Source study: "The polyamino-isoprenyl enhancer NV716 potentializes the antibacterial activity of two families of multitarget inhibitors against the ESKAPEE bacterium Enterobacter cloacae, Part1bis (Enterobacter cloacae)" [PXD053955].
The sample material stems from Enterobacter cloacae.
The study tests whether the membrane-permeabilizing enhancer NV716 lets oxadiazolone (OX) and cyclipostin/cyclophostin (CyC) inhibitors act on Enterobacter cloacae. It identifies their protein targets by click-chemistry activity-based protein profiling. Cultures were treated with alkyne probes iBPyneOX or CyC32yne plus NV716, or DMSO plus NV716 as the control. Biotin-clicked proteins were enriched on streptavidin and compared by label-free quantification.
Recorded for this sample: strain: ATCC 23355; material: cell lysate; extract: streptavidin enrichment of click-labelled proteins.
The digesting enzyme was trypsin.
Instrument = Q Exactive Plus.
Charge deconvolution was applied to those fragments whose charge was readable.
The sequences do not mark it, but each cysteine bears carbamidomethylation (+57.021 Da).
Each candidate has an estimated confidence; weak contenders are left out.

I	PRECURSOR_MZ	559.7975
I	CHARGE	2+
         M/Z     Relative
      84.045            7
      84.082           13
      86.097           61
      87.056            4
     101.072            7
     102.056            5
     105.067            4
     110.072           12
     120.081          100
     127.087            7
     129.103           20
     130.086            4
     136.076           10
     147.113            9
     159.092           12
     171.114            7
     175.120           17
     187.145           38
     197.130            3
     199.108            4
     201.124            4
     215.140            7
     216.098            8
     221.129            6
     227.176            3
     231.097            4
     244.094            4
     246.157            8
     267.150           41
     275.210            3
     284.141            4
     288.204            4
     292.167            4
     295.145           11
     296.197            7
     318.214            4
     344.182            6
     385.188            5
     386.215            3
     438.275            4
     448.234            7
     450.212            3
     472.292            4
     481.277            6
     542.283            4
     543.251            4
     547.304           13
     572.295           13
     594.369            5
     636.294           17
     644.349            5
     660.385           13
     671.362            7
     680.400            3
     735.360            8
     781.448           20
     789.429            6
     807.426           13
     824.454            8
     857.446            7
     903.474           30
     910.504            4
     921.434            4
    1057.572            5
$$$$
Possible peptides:
  FFTELYK[+43.0058]K: 75%
Interpreted peaks: 84.045: immonium E-H2O, 84.082: immonium K-NH3, 86.097: immonium L/I, 102.056: immonium E, 120.081: immonium F, 129.103: y1-H2O, 130.086: y1-NH3, 136.076: immonium Y, 147.113: y1, 267.150: a2, 295.145: b2, 318.214: y2, 344.182: internal TEL, 481.277: y3, 594.369: y4, 807.426: y6-NH3, 824.454: y6